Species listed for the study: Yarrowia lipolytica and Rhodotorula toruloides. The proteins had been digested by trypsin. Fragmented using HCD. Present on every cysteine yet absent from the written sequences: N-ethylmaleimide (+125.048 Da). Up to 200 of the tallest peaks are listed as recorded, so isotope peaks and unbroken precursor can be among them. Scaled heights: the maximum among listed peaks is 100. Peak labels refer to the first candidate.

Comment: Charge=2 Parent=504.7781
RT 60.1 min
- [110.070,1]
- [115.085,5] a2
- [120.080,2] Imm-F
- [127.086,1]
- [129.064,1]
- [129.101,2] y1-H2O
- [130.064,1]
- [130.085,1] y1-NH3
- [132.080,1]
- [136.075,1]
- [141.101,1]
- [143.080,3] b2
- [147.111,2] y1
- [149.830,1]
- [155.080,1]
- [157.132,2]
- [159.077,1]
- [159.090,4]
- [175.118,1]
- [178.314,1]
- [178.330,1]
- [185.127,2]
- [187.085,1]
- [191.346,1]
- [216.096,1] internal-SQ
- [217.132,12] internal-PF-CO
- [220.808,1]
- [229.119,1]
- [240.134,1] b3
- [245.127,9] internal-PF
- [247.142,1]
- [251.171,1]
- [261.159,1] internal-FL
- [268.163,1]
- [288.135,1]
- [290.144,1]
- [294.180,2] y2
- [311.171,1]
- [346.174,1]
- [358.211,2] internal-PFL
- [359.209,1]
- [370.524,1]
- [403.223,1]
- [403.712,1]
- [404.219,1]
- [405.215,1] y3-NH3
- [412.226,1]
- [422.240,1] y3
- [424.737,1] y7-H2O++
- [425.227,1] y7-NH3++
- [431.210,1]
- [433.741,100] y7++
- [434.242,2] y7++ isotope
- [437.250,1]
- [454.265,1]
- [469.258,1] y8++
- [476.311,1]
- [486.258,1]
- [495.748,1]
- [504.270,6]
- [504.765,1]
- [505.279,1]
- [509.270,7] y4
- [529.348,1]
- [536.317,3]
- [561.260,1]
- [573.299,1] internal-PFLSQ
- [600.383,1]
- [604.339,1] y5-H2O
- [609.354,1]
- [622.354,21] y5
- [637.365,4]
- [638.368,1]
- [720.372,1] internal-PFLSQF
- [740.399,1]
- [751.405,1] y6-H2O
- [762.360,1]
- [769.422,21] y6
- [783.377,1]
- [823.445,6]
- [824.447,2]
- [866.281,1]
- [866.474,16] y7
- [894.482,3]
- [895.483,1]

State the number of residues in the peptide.
Its length is 9 residues.

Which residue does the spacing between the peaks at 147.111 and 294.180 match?
The spacing comes out at 147.069. That corresponds to phenylalanine (F), residue mass 147.068.

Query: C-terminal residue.
Lysine [K].

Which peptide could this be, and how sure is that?
1. AAPFLSQFK (99%)